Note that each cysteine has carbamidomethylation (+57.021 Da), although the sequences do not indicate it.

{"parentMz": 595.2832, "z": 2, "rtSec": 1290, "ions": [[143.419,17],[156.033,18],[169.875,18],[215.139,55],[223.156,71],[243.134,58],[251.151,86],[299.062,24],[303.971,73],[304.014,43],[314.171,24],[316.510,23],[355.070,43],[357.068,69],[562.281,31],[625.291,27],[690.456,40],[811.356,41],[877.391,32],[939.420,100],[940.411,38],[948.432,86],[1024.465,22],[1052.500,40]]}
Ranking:
#1 HLQADEYASR	90%
PTMs: none; Error: -0.4 ppm; Backbone bonds with an ion: 4 of 9; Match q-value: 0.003; Measured neutral mass: 1188.552 Da; Order not shown by the fragments: A4-D5, E6-R10
Annotation: 223.156: a2, 251.151: b2, 625.291: y5, 811.356: y7, 939.420: y8, 1052.500: y9

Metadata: Organism(s): Danio rerio. The sample: material: photoreceptor outer segments (retina); genotype: bbs1 knockout; time: adult, 5 months; extract: sucrose gradient enriched outer segments. Protease for the digest: trypsin. How were the spectra acquired? On Q Exactive HF, using HCD.